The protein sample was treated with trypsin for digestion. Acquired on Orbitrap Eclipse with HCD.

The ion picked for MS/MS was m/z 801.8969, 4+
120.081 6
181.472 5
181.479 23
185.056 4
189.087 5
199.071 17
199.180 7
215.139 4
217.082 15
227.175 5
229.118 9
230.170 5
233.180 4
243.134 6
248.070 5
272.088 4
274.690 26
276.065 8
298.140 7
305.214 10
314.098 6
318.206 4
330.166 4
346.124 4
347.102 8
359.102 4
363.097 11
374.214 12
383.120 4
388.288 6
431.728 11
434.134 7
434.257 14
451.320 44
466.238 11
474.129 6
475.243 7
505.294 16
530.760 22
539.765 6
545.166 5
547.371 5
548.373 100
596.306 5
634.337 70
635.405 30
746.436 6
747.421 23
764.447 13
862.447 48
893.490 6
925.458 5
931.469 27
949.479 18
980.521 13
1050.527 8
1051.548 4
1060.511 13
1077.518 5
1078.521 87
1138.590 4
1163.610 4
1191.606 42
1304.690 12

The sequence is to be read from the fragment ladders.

The precursor m/z of 801.8969 at charge 4+ translates to a neutral mass of 3203.558 Da.

y series | from C-terminus | start H2O + H+ (19.018):
y1 451.320: +432.302 = K(+304.21)
y2 548.373: +97.053 = P
y3 635.405: +87.032 = S
y4 764.447: +129.042 = E
y5 893.490: +129.043 = E
y6 980.521: +87.031 = S
y8 1138.590: +158.069 = a gap that fits A + S, or G + T (order open)
Going from the last y ion to the whole peptide (MH+): 2065.98 = an unread stretch

b series from the N-terminal end, starting value H+ (1.007):
b1 434.257: +433.250 = E with the terminal +304.21
b2 505.294: +71.037 = A
b3 634.337: +129.043 = E
b4 747.421: +113.084 = L/I
b5 862.447: +115.026 = D
b6 949.479: +87.032 = S
b7 1078.521: +129.042 = E
b8 1191.606: +113.085 = L/I
b9 1304.690: +113.084 = L/I

The complement of y 1138.590 lies 762.29 from b 1304.690: an unread stretch

Sequence with mass gaps: [TMTpro]-EAELDSELL<762.29><158.069>SEESPK[TMTpro]. L = Leu or Ile.

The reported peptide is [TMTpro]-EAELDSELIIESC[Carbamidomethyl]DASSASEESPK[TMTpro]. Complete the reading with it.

762.29 Da is IESC[Carbamidomethyl]DAS, whose residues add up to 762.285.
158.069 Da is SA, whose residues add up to 158.069.
The whole peptide comes to 3203.552 Da, against 3203.558 measured.

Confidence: 99%
Matched peaks: 548.373 -> y2, 1078.521 -> b7, 634.337 -> b3, 862.447 -> b5, 451.320 -> y1, 1191.606 -> b8, 635.405 -> y3, 931.469 -> b6-H2O, 274.690 -> y2++, 747.421 -> b4, 949.479 -> b6, 199.071 -> SE-H2O internal, 505.294 -> b2, 217.082 -> SE internal, 434.257 -> b1, 1060.511 -> b7-H2O, 764.447 -> y4, 980.521 -> y6, 374.214 -> y4-NH3++, 1304.690 -> b9, 363.097 -> SC[Carbamidomethyl]D internal, 305.214 -> intact tag, 229.118 -> LD internal, 347.102 -> C[Carbamidomethyl]DA internal, 276.065 -> C[Carbamidomethyl]D internal, 1050.527 -> a7, 434.134 -> SC[Carbamidomethyl]DA internal, 199.180 -> LI-CO internal, 746.436 -> y4-H2O, 243.134 -> EL internal, 893.490 -> y5, 189.087 -> SE-CO internal, 248.070 -> SC[Carbamidomethyl] internal, 227.175 -> LI internal, 1138.590 -> y8, 318.206 -> y3++, 346.124 -> SEE internal, 330.166 -> SEL internal, 1163.610 -> a8, 215.139 -> EL-CO internal